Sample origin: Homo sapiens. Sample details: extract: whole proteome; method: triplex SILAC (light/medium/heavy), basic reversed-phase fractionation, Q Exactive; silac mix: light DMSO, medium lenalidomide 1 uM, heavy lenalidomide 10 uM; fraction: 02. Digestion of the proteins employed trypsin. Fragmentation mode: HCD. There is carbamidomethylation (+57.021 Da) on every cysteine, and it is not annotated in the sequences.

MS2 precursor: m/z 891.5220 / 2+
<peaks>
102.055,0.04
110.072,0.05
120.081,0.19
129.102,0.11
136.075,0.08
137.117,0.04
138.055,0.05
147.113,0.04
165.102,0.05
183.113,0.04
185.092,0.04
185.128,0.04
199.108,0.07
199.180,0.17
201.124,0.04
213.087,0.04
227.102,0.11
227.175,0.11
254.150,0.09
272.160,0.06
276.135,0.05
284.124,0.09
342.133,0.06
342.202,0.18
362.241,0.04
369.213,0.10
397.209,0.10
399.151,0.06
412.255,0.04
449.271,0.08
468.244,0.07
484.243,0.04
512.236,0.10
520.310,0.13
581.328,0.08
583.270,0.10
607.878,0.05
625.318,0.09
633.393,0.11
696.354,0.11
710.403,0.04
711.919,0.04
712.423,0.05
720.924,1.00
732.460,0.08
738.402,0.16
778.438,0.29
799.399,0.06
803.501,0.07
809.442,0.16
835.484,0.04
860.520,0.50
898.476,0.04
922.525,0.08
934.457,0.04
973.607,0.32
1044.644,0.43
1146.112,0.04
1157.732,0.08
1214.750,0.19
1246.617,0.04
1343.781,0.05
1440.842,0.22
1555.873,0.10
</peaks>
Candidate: ILDPEGLALGAVIASSKK 99%
Modified residues: none
Formula: C80H140N20O25
Monoisotopic mass: 1781.0299 Da
Precursor error: -0.2 ppm
Explained intensity: 80%
Backbone bonds with an ion: 15 of 17
Protein's organism: Homo sapiens
Observed mass: 1781.029 Da
Peak annotations: 147.113 -> y(1) | 362.241 -> y(3) | 449.271 -> y(4) | 520.310 -> y(5) | 633.393 -> y(6) | 732.460 -> y(7) | 803.501 -> y(8) | 860.520 -> y(9) | 973.607 -> y(10) | 1044.644 -> y(11) | 1157.732 -> y(12) | 1214.750 -> y(13) | 607.878 -> y(13)++ | 1343.781 -> y(14) | 1440.842 -> y(15) | 720.924 -> y(15)++ | 1555.873 -> y(16) | 778.438 -> y(16)++ | 227.175 -> b(2) | 342.202 -> b(3) | 625.318 -> b(6) | 738.402 -> b(7) | 809.442 -> b(8) | 922.525 -> b(9) | 129.102 -> y(1)-H2O | 711.919 -> y(15)-H2O++ | 199.180 -> a(2) | 185.092 -> internal DP-CO | 185.128 -> internal LA | 199.108 -> internal PE-CO | 213.087 -> internal DP | 227.102 -> internal PE | 254.150 -> internal IAS-H2O | 272.160 -> internal IAS | 284.124 -> internal PEG | 397.209 -> internal PEGL | 399.151 -> internal DPEG | 468.244 -> internal PEGLA | 581.328 -> internal PEGLAL | 102.055 -> Imm-E | 712.423 -> y(15)-H2O++ iso1